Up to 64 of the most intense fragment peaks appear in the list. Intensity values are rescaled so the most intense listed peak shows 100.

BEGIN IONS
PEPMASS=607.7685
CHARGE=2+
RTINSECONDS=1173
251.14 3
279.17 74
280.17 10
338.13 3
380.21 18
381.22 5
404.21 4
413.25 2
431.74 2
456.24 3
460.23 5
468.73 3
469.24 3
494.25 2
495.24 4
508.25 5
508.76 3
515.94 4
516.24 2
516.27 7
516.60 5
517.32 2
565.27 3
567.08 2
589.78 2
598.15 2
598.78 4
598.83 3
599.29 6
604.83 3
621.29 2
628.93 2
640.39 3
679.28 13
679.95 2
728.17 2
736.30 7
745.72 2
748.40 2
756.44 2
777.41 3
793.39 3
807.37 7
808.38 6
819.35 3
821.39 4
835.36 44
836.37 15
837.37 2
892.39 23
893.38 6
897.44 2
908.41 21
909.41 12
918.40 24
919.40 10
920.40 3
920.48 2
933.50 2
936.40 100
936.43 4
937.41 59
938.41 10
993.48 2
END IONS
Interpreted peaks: a2 = 251.14, y2 = 279.17, y3 = 380.21, y3 13C = 381.22, b5 = 679.28, b6 = 736.30, a7 = 807.37, b7 = 835.36, b7 13C = 836.37, a8 = 908.41, b8-H2O or y8-H2O = 918.40, y8 or b8 = 936.40
Top candidate: DYREDGVTPY (prob. 99%)
Modified residues: none | Matched intensity: 55% | Bond coverage: 4 of 9 | From protein: Translationally-controlled tumor protein (TPT1, P13693) | Residues: 150-159 | Precursor neutral mass: 1213.522 Da | Stretches of unproven order: D1-D5, P9-Y10

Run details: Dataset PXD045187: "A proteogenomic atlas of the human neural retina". The sample under study is from Homo sapiens. Sample conditions: material: neural retina; clinical group: healthy (no visual impairment). Proteins were proteolysed with chymotrypsin. Instrument: timsTOF Pro 2. Fragments were measured at unit resolution, so match them within 0.5 m/z.